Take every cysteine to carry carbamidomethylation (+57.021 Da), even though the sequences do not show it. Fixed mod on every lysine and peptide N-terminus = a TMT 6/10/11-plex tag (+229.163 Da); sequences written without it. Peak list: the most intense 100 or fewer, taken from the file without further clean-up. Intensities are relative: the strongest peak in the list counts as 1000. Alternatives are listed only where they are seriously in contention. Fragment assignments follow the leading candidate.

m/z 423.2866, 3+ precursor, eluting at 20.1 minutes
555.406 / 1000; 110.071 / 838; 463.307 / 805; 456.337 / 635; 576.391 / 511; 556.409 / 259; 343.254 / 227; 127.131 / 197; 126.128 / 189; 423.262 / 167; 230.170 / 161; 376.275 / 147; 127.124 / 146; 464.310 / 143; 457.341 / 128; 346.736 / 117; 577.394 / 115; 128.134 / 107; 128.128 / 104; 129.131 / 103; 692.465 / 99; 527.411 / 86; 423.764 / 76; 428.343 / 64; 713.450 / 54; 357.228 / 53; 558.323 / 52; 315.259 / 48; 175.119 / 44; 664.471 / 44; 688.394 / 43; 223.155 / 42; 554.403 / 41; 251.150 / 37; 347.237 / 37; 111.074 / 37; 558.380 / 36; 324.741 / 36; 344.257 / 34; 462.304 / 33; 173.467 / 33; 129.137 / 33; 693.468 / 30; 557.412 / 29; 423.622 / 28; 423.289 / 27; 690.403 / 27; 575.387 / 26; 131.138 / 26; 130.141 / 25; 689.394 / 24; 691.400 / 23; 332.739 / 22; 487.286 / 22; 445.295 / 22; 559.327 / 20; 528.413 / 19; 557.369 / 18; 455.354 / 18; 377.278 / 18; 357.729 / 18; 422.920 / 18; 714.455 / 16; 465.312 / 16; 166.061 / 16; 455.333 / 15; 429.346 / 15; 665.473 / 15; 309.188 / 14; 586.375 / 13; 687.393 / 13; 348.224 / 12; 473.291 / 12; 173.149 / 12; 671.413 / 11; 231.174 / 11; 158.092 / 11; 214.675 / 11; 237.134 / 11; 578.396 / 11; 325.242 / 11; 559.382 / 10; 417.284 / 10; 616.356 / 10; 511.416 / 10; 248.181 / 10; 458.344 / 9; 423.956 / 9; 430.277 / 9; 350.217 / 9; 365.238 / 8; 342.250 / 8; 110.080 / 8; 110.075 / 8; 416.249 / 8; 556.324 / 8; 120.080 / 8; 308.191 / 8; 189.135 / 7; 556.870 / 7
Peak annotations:
376.275  y1 +K
576.391  y3 +SL
713.450  y4 +H
357.228  y4(2+)
463.307  y6(2+) +IV
343.254  b1 +I
456.337  b2 +I
555.406  b3 +V
692.465  b4 +H
346.736  b4(2+)
558.380  y3-18
348.224  y4-18(2+)
315.259  a1
428.343  a2
527.411  a3
664.471  a4
417.284  precursor-18(3+)
423.289  precursor(3+)
237.134  internal VH
350.217  internal IVH
110.071  Imm-H
230.170  cleaved tag
126.128  tag reporter
127.124  tag reporter
127.131  tag reporter
128.128  tag reporter
128.134  tag reporter
129.131  tag reporter
129.137  tag reporter
130.141  tag reporter
131.138  tag reporter
111.074  Imm-H iso1
231.174  cleaved tag iso1
344.257  b1 iso1
347.237  b4(2+) iso1
357.729  y4(2+) iso1
377.278  y1 iso1
423.622  precursor(3+) iso1
423.956  precursor(3+) iso2
429.346  a2 iso1
457.341  b2 iso1
458.344  b2 iso2
528.413  a3 iso1
556.409  b3 iso1
557.412  b3 iso2
559.382  y3-18 iso1
577.394  y3 iso1
578.396  y3 iso2
665.473  a4 iso1
693.468  b4 iso1
714.455  y4 iso1
Candidate sequences:
- IIVHSLK	likely
- IIVHLSK	unlikely
Observed mass: 1266.838 Da

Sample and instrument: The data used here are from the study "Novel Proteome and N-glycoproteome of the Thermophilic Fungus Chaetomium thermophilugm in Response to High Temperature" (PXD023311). The sample originates from Thermochaetoides thermophila. Proteolytic enzyme: trypsin. The fragmentation method was HCD, and the measurements were made on Q Exactive Plus.